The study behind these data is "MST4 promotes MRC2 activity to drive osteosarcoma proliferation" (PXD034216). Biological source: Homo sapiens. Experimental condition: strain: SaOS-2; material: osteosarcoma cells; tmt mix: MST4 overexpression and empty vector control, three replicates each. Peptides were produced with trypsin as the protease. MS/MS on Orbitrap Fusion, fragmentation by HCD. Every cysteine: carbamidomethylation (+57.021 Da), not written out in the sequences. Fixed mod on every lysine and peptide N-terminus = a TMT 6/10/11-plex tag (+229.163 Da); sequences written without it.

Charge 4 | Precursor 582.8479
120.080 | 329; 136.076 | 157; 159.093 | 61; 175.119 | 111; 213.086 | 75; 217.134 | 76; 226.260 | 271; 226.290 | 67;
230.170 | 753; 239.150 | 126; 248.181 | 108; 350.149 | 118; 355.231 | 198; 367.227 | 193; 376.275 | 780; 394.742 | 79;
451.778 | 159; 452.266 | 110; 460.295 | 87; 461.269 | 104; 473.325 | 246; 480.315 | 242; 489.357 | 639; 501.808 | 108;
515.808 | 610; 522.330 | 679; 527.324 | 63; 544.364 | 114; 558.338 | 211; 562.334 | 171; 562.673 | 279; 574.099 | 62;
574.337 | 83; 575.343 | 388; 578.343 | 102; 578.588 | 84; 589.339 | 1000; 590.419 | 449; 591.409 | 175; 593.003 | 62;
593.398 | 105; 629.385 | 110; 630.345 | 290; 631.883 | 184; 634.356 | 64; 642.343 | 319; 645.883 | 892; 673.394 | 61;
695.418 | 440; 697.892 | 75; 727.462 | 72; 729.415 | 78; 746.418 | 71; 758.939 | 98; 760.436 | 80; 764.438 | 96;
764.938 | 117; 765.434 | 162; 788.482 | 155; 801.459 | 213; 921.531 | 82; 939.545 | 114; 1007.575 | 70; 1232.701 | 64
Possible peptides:
1) WKEQFLVPDHTIK [0.99]
Calculated monoisotopic mass: 2327.3610 Da
Error: +0.6 ppm
Intensity explained: 49%
Protein: Glucose-induced degradation protein 4 homolog (GID4, Q8IVV7)
Location: 235-247
Taxon: Homo sapiens
Observed mass: 2327.362 Da
Order not fixed by the main ion series: W1-E3, P8-D9, H10-T11
Peak labels: 376.28 (y1+), 489.36 (y2+), 727.46 (y4+), 939.55 (y6+), 451.78 (b3++), 515.81 (b4++), 589.34 (b5++), 645.88 (b6++), 695.42 (b7++), 801.46 (b9++), 355.23 (y4-H2O++), 921.53 (y6-H2O+), 461.27 (y6-H2O++), 578.34 (p-H2O++++), 578.59 (p-NH3++++), 213.09 (int. PD), 120.08 (F immonium), 159.09 (W immonium), 230.17 (tag ion)